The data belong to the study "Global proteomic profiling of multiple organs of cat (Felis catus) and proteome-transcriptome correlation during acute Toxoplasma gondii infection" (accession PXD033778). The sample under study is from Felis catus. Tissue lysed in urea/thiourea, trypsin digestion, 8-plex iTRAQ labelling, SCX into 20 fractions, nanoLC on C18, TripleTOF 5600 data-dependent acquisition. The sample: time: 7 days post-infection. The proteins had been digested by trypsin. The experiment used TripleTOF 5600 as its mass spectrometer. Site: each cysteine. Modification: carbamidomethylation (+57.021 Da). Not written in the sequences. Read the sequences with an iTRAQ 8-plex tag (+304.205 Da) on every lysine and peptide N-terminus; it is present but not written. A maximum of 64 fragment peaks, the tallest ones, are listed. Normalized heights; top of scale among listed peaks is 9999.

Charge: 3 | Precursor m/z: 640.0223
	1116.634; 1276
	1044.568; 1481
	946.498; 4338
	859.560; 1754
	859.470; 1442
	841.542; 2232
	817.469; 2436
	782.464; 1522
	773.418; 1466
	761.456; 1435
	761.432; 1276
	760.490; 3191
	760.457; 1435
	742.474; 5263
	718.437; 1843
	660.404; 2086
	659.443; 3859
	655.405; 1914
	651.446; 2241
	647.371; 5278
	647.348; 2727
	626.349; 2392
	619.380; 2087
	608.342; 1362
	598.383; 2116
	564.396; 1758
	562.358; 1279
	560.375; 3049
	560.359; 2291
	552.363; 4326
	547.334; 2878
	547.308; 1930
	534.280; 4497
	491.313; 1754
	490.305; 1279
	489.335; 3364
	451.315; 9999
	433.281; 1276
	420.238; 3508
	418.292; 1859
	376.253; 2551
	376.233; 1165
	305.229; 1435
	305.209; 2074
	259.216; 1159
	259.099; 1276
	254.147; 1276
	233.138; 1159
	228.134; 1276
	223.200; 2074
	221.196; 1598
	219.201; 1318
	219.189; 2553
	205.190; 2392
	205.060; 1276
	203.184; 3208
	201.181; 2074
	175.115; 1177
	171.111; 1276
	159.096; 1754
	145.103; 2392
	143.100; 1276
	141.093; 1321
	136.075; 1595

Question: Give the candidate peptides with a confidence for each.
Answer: DNLLGELGM[+15.9949]GFK
Est. probability: 99%

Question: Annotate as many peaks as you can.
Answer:
y1	451.315
y2	598.383
y3	655.405
y5	859.470
b1	420.238
b2	534.280
b3	647.371
b4	760.457
b5	817.469
b6	946.498
b8	1116.634
a3	619.380
cleaved tag	305.209

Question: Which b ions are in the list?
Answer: b1, b2, b3, b4, b5, b6 and b8.